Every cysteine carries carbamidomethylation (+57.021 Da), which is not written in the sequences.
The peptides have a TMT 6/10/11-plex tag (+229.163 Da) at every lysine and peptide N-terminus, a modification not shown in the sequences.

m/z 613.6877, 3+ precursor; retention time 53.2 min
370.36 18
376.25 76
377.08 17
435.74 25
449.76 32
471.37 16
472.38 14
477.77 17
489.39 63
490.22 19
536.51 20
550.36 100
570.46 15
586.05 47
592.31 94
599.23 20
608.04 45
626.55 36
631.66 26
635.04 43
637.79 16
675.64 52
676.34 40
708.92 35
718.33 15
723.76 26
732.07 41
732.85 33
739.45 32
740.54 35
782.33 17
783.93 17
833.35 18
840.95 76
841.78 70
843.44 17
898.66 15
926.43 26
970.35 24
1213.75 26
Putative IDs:
* FRLPGLGEAVFFTR 98%
PTMs: only the fixed ones
Molecular formula: C85[13C]4H136N21[15N]O20
Precursor mass error: +0.4 ppm
Bonds covered: 8 of 13
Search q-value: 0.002
Residues the ladder does not order: R2-L6, F12-T13
Annotated peaks:
570.46 y4
740.54 y6
926.43 y8
732.07 y13(2+)
970.35 b7
550.36 b8(2+)
586.05 b9(2+)
708.92 b11(2+)
833.35 b13(2+)
626.55 b10-H2O(2+)
782.33 b12(2+) or b5-H2O
608.04 parent-H2O(3+)

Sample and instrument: The biological material was derived from Homo sapiens. The sample: material: cell line lysate. The protein sample was treated with trypsin for digestion. Fragmentation: CID; instrument: Orbitrap Fusion. Low-resolution MS/MS; allow 0.5 m/z on fragment masses.